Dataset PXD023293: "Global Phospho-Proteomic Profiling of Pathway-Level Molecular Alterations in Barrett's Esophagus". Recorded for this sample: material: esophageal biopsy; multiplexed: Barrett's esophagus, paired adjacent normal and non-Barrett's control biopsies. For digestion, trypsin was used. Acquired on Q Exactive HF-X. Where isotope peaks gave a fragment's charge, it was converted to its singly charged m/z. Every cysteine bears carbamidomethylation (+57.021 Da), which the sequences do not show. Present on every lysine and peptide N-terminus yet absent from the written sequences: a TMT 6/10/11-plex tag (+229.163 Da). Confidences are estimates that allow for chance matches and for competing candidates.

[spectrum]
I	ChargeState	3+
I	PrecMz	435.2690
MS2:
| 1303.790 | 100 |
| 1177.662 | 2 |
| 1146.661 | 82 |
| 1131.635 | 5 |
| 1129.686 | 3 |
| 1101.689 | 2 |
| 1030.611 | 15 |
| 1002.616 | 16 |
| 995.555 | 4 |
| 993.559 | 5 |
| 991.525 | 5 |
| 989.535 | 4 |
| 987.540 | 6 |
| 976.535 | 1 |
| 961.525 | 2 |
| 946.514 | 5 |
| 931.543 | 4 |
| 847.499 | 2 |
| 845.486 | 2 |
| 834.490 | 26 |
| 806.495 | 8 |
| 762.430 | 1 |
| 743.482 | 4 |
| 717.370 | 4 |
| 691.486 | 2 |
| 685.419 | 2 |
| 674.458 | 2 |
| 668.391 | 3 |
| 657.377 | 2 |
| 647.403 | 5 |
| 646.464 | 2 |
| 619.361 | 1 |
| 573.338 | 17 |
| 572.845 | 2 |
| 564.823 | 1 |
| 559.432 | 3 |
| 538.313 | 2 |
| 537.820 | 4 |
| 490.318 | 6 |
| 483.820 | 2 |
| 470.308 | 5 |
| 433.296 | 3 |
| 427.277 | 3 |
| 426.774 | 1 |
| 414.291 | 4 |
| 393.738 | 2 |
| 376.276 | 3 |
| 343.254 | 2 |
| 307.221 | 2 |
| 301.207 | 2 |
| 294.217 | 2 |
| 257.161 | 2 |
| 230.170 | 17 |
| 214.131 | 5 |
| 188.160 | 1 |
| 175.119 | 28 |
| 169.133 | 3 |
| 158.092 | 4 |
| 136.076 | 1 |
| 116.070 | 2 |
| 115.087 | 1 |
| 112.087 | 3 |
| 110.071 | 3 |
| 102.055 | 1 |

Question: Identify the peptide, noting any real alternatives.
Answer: KSCPVVR 98%

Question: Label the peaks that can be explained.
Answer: 112.09 = immonium R-NH3 | 158.09 = y1-NH3 | 175.12 = y1 | 230.17 = tag ion | 257.16 = y2-NH3 | 294.22 = b1²⁺ | 470.31 = y4 | 559.43 = a1 | 646.46 = a2 | 674.46 = b2 | 717.37 = y6 | 806.50 = a3 | 834.49 = b3 | 931.54 = b4 | 1002.62 = a5 | 1030.61 = b5 | 1101.69 = a6 | 1129.69 = b6 | 1303.79 = precursor

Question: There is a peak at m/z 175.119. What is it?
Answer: It is y1 at m/z 175.119: the last residue (R), charge 1+.

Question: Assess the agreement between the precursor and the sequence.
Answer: The calculated m/z is 435.2689, so the error is +0.3 ppm.